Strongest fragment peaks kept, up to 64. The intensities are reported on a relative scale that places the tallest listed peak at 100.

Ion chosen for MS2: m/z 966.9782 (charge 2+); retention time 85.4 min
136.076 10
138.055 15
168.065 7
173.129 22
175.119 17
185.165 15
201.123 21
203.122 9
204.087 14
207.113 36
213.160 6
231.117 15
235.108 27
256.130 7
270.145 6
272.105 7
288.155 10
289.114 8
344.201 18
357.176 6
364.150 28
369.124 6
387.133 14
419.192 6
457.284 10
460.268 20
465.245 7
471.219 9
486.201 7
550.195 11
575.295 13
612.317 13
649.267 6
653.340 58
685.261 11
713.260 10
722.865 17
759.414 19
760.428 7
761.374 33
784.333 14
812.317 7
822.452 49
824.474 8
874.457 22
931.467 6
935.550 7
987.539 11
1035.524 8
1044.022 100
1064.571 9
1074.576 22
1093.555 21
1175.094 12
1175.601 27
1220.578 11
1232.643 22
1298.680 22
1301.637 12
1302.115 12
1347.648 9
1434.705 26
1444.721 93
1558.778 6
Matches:
#1 SISSNPDGTSLIWDWVR (99%)
PTMs: none
Calculated mass: 1931.9377 Da
Bond coverage: 12 of 16
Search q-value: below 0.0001
Ions assigned:
  173.129 a2
  175.119 y1
  201.123 b2
  270.145 b3-H2O
  288.155 b3
  289.114 int SSN
  357.176 b4-H2O
  460.268 y3
  471.219 b5-H2O
  575.295 y4
  722.865 y12++
  761.374 y5
  874.457 y6
  987.539 y7
  1074.576 y8
  1232.643 y10
  1444.721 y12
  1558.778 y13

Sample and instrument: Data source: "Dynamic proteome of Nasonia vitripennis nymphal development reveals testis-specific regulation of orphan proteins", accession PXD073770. The sample was taken from Nasonia vitripennis. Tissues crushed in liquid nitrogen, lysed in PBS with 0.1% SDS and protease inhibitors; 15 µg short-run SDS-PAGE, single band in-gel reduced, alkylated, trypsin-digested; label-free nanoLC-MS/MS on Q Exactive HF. Protein cleavage by trypsin. MS used: Q Exactive HF.